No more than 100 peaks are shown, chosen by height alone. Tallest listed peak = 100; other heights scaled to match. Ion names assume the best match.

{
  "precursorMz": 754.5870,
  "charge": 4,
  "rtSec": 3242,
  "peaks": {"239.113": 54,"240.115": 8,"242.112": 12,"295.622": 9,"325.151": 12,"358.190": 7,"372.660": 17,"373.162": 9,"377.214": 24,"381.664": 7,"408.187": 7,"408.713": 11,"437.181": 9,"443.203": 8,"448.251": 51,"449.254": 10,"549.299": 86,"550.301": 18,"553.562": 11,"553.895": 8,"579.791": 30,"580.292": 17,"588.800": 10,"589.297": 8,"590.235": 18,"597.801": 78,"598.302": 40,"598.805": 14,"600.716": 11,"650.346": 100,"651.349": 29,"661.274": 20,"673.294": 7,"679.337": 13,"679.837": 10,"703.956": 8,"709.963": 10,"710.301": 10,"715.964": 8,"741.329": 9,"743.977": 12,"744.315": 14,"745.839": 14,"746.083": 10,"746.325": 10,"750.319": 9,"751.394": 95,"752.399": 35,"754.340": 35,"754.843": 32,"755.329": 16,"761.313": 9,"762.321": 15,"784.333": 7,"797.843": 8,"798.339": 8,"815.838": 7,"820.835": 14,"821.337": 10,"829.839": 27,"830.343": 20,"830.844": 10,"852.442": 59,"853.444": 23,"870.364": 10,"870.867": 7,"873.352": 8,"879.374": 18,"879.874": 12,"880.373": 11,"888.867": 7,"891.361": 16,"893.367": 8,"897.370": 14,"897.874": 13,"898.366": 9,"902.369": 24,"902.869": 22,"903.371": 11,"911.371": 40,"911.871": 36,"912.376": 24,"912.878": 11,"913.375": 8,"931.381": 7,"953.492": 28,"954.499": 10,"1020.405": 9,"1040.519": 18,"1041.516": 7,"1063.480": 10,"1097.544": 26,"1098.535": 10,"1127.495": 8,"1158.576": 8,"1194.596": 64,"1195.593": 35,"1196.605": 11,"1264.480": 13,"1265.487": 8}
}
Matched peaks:
377.214	y3 +TTR
448.251	y4 +A
549.299	y5 +T
650.346	y6 +T
751.394	y7 +T
852.442	y8 +T
953.492	y9 +T
1040.519	y10 +S
1097.544	y11 +G
1194.596	y12 +P
597.801	y12²⁺
679.337	y13²⁺ +Y
1127.495	y20²⁺
239.113	b2 +HT
443.203	b4 +FG
590.235	b5 +M(+15.99)
295.622	b5²⁺
661.274	b6 +A
762.321	b7 +T
381.664	b7²⁺
891.361	b8 +E
1020.405	b9 +E
1264.480	b11 +ED
761.313	b13²⁺ +KE
829.839	b14²⁺ +H
553.562	b14³⁺
911.371	b15²⁺ +Y
588.800	y12-H2O²⁺
372.660	b7-H2O²⁺
873.352	b8-H2O
437.181	b8-H2O²⁺
820.835	b14-H2O²⁺
902.369	b15-H2O²⁺
358.190	a3
750.319	prec-NH3⁴⁺
242.112	int PGS
240.115	b2 M+1
373.162	b7-H2O²⁺ M+1
449.254	y4 M+1
550.301	y5 M+1
553.895	b14³⁺ M+1
589.297	y12-H2O²⁺ M+1
598.302	y12²⁺ M+1
598.805	y12²⁺ M+2
651.349	y6 M+1
679.837	y13²⁺ M+1
752.399	y7 M+1
821.337	b14-H2O²⁺ M+1
830.343	b14²⁺ M+1
830.844	b14²⁺ M+2
853.444	y8 M+1
902.869	b15-H2O²⁺ M+1
903.371	b15-H2O²⁺ M+2
911.871	b15²⁺ M+1
912.376	b15²⁺ M+2
912.878	b15²⁺ M+3
954.499	y9 M+1
1041.516	y10 M+1
1195.593	y12 M+1
1196.605	y12 M+2
1265.487	b11 M+1
Proposed sequence: HTFGM(+15.99)ATEEEDKEHYPGSTTTTTATTR
Confidence in the match: almost certain
Modified residues: oxidation on M5; Matched intensity: 76%; Bond coverage: 20 of 26

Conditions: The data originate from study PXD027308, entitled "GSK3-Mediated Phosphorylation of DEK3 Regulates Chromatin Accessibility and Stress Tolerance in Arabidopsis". In terms of species, the sample is from Arabidopsis thaliana. The sample: material: seedling nuclei; time: 10 days old; genotype: DEK3 T313D-GFP (phospho-mimic); treatment: GFP immunoprecipitation; extract: anti-GFP pull-down of cross-linked nuclear extract. The proteins had been digested by trypsin. How were the spectra acquired? On Q Exactive, using HCD.